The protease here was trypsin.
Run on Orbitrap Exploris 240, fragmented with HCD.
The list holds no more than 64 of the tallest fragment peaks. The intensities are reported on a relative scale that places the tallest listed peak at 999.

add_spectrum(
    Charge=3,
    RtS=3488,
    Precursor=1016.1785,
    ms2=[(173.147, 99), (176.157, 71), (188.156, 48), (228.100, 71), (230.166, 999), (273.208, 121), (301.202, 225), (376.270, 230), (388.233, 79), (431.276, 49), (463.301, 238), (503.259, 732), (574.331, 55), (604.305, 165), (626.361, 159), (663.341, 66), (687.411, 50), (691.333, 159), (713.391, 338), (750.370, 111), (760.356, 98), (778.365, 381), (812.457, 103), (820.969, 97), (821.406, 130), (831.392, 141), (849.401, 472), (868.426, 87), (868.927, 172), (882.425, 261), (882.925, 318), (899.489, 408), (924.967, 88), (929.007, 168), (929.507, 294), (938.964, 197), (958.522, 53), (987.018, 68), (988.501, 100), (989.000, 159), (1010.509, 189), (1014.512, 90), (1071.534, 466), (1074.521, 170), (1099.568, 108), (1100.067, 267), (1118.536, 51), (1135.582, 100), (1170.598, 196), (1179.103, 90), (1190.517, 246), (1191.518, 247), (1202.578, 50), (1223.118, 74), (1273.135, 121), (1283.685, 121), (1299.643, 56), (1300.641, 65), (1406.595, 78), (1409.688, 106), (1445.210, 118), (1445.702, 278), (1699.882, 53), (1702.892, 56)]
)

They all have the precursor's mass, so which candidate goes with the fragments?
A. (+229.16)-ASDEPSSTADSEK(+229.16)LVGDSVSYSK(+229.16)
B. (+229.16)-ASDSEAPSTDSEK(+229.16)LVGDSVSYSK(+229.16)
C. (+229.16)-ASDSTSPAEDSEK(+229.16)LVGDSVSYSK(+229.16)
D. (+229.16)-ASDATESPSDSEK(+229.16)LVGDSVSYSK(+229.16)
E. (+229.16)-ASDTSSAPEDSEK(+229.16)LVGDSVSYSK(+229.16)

E
Matches (b and y ions) = 21 for A, 21 for B, 23 for C, 21 for D and 26 for E.

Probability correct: 0.99
Ions assigned:
ion	m/z
y1	376.270
y2	463.301
y3	626.361
y4	713.391
y5	812.457
y6	899.489
y7	1014.512
y8	1071.534
y9	1170.598
y10	1283.685
y11++	820.969
y13++	929.007
y16++	1099.568
b1	301.202
b2	388.233
b3	503.259
b4	604.305
b5	691.333
b6	778.365
b7	849.401
b10	1190.517
b12	1406.595
b13++	882.425
b14++	938.964
b15++	988.501
b17++	1074.521
b6-H2O	760.356
b7-H2O	831.392
b20-NH3++	1202.578
a1	273.208
a5	663.341
a6	750.370
a7	821.406
parent-NH3+++	1010.509
int(SEK(+229.16))	574.331
int(SEK(+229.16)L)	687.411
tag ion	230.166
b13++ iso1	882.925
y13++ iso1	929.507
b15++ iso1	989.000
y16++ iso1	1100.067
b10 iso1	1191.518